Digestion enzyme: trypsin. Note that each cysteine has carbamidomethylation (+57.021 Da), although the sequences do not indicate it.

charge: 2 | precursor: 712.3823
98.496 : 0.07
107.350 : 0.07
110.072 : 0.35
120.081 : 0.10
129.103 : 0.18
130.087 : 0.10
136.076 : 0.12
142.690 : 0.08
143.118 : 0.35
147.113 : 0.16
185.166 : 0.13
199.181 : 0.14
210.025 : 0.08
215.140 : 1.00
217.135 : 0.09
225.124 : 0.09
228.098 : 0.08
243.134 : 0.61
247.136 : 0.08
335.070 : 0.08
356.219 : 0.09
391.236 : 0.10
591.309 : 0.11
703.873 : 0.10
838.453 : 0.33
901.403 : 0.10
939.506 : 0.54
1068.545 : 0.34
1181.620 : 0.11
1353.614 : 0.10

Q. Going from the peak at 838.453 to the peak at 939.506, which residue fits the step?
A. Peak-to-peak difference 101.053; matches threonine (T), residue mass 101.048.

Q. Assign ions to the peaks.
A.
215.140 a2+
243.134 b2+
939.506 y7+
1068.545 y8+
838.453 y6+
129.103 y1-H2O+
147.113 y1+
136.076 imm(Y)
1181.620 y9+
591.309 y9++
120.081 imm(F)
130.087 y1-NH3+
703.873 parent-NH3++
391.236 y3+
356.219 b3+
225.124 b2-H2O+

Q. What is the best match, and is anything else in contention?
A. ELLETYQRPFK
Probability correct: 99%

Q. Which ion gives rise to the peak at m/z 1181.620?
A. That's y9+ at m/z 1181.620, in other words the last 9 residues (LETYQRPFK), charge 1+.

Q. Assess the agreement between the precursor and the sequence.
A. Compared with the calculated m/z (712.3826), the error amounts to -0.5 ppm.